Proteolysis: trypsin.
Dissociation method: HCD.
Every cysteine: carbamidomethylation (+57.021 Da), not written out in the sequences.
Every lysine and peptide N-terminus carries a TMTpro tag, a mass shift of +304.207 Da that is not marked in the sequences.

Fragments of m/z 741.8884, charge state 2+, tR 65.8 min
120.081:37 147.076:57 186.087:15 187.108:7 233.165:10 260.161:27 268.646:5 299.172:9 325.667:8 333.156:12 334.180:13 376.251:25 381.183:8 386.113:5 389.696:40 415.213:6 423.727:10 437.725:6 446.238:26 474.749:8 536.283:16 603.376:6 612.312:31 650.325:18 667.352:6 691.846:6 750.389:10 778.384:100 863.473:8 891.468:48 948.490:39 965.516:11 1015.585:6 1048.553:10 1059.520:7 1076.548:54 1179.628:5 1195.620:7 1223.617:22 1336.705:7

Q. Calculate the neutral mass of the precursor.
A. First m/z − 1.00728, then × 2: 1481.762 Da.

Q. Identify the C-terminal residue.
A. Q, that is, glutamine.

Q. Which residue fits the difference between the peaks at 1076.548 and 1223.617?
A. It works out to 147.069, which fits phenylalanine (F) (residue mass 147.068).

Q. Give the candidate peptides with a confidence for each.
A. ACNQLGQFLQ - 99%

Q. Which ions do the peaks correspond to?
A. y1 (147.076), y2 (260.161), b1 (376.251), b2 (536.283), b3 (650.325), b4 (778.384), b5 (891.468), b6 (948.490), b7 (1076.548), b8 (1223.617), b9 (1336.705), b7-NH3 (1059.520), a4 (750.389), a5 (863.473), a7 (1048.553), a8 (1195.620), internal GQ (186.087), internal QLG (299.172), internal GQF (333.156), internal LGQF (446.238), imm(F) (120.081)

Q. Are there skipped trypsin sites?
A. None present.